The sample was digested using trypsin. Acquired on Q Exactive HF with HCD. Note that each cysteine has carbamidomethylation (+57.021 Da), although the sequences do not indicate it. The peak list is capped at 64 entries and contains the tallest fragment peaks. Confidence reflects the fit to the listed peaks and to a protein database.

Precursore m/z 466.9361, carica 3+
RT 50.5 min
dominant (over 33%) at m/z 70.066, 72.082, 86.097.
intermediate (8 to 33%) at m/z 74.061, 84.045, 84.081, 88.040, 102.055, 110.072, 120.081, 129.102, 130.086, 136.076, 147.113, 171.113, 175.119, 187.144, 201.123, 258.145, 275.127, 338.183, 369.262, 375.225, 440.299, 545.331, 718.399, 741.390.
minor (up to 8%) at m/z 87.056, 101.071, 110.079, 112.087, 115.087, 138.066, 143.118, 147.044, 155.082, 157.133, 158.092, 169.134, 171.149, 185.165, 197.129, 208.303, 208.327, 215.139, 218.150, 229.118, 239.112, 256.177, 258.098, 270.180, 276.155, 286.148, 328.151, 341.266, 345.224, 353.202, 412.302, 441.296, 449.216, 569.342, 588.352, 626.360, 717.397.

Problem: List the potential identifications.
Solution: RVLAEGDLGIVEK (confidence 99%)

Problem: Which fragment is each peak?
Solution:
- imm. V, 72.082
- y1²⁺, 74.061
- imm. E-H2O, 84.045
- imm. K-NH3, 84.081
- imm. L/I, 86.097
- imm. D, 88.040
- imm. E, 102.055
- imm. R-NH3, 112.087
- b2-NH3²⁺, 120.081
- y1-H2O, 129.102
- y1-NH3, 130.086
- int LG-CO, 143.118
- y1, 147.113
- int LG, 171.113
- int DL-CO, 201.123
- int DL, 229.118
- b2, 256.177
- y2-H2O, 258.145
- int GIV, 270.180
- y2, 276.155
- a3, 341.266
- b3, 369.262
- y3, 375.225
- a4, 412.302
- b4, 440.299
- y5, 545.331
- b5, 569.342
- b6, 626.360
- b7, 741.390

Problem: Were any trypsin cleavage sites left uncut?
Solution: Yes, 1: after R1.

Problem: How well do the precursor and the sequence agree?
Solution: A theoretical m/z of 466.9366 puts the error at -1.0 ppm.

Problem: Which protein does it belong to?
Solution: 3'(2'),5'-bisphosphate nucleotidase 1 (BPNT1, M3XEI7), residues 28 to 40.

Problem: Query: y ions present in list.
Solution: y1, y2, y3 and y5.